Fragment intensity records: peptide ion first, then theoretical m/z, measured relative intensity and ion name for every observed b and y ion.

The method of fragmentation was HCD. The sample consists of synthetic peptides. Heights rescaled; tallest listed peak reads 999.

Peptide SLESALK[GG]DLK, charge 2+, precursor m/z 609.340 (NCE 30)
147.113   200 [y1]
201.123   889 [b2]
260.197   250 [y2]
330.166   190 [b3]
375.224   160 [y3]
401.245   20 [y6^2+]
417.198   60 [b4]
444.761   40 [y7^2+]
488.235   50 [b5]
509.282   100 [y8^2+]
565.824   40 [y9^2+]
617.362   340 [y4]
730.446   350 [y5]
801.483   300 [y6]
843.457   50 [b7]
888.515   949 [y7]
958.484   60 [b8]
1017.557   999 [y8]
1071.568   50 [b9]

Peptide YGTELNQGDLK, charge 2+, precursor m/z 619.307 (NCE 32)
147.113   270 [y1]
221.092   519 [b2]
260.197   549 [y2]
322.140   250 [b3]
375.224   80 [y3]
394.219   30 [y7^2+]
432.245   300 [y4]
451.182   90 [b4]
509.264   50 [y9^2+]
560.304   230 [y5]
564.266   30 [b5]
674.347   899 [y6]
678.309   20 [b6]
787.431   999 [y7]
806.368   10 [b7]
916.473   549 [y8]
978.416   50 [b9]
1017.521   370 [y9]
1074.543   709 [y10]

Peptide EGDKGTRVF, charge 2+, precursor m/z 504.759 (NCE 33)
166.086   80 [y1]
187.071   10 [b2]
265.155   30 [y2]
302.098   30 [b3]
354.214   250 [y6^2+]
372.685   240 [b7^2+]
411.727   80 [y7^2+]
421.256   40 [y3]
422.220   90 [b8^2+]
440.238   220 [y8^2+]
522.303   120 [y4]
579.325   999 [y5]
707.420   210 [y6]
744.363   20 [b7]
822.447   50 [y7]
879.468   80 [y8]

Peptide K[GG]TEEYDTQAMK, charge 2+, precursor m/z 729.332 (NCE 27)
147.113   170 [y1]
278.153   130 [y2]
344.193   270 [b2]
349.190   170 [y3]
473.235   120 [b3]
578.297   220 [y5]
693.324   190 [y6]
856.387   240 [y7]
880.368   170 [b6]
985.430   450 [y8]
1114.472   999 [y9]
1180.512   150 [b9]
1215.520   320 [y10]
1311.552   170 [b10]